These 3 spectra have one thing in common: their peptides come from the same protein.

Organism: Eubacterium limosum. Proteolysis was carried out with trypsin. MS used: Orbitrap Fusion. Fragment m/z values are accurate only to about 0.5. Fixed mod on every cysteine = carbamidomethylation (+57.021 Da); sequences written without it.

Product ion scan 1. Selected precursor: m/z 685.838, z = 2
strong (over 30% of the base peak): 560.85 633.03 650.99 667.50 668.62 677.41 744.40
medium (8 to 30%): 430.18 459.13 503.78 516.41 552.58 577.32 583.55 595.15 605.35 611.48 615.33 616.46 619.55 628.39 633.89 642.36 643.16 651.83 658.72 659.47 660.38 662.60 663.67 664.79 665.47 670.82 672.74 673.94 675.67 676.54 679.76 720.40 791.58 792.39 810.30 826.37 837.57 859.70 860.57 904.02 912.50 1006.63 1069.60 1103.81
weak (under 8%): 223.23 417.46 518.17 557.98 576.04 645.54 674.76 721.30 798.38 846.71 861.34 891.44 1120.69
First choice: SYNFDEVVNRK
Reliability: very high
Fragment ions: 223.23: a2, 417.46: y3, 516.41: y4, 560.85: y9 2+, 615.33: y5, 642.36: y10 2+, 744.40: y6, 859.70: y7, 860.57: y7 13C, 1006.63: y8, 1120.69: y9

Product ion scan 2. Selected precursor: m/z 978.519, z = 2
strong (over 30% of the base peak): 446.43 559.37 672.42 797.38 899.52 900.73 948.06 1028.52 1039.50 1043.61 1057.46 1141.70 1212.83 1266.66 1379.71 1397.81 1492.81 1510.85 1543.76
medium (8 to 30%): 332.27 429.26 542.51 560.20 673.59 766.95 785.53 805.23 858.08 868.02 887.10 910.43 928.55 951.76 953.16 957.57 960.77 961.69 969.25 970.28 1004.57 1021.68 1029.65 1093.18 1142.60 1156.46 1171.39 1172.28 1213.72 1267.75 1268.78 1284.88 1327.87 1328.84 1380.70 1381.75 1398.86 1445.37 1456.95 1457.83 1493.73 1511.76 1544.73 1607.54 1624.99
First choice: ELGLSEDALENLIINNAK
Reliability: very high
Fragment ions: 332.27: y3, 429.26: y4-NH3, 446.43: y4, 559.37: y5, 560.20: y5 13C, 672.42: y6, 673.59: y6 13C, 785.53: y7, 797.38: b8-H2O, 899.52: y8, 910.43: b9-H2O, 928.55: b9, 1028.52: y9, 1029.65: y9 13C, 1039.50: b10-H2O, 1057.46: b10, 1141.70: y10, 1142.60: y10 13C, 1212.83: y11, 1213.72: y11 13C, 1266.66: b12-H2O, 1267.75: b12-H2O 13C, 1284.88: b12, 1327.87: y12, 1328.84: y12 13C, 1379.71: b13-H2O, 1397.81: b13, 1398.86: b13 13C, 1456.95: y13, 1457.83: y13 13C, 1492.81: b14-H2O, 1493.73: b14-H2O 13C, 1510.85: b14, 1511.76: b14 13C, 1543.76: y14, 1544.73: y14 13C, 1624.99: b15

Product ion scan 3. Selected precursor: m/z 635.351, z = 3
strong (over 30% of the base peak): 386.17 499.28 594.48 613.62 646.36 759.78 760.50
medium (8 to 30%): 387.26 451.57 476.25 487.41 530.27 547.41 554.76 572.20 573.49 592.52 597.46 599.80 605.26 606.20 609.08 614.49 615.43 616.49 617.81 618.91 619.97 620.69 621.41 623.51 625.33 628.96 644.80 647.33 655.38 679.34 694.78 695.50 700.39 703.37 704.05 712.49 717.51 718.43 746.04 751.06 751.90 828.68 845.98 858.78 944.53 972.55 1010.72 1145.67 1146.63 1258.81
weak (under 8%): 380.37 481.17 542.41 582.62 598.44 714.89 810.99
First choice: TFNLAGLQVSNIFIPNR
Reliability: very high
Fragment ions: 380.37: y6 2+, 386.17: y3, 387.26: y3 13C, 476.25: b4, 499.28: y4, 530.27: y9 2+ or b5-NH3, 547.41: b5, 573.49: b11 2+, 594.48: y10 2+, 646.36: y5, 647.33: y5 13C, 679.34: y12 2+, 700.39: b7-NH3, 703.37: b13 2+, 714.89: y13 2+, 717.51: b7, 751.06: b14-H2O 2+, 759.78: b14 2+, 828.68: y15 2+, 944.53: b9, 1145.67: b11, 1146.63: b11 13C, 1258.81: b12

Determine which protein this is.
cysteine-S-conjugate beta-lyase (B2M23_08260, A0AAC9W309).

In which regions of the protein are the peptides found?
SYNFDEVVNRK (2-12), TFNLAGLQVSNIFIPNR (237-253), ELGLSEDALENLIINNAK (332-349).

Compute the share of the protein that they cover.
12% (46 of 391 residues).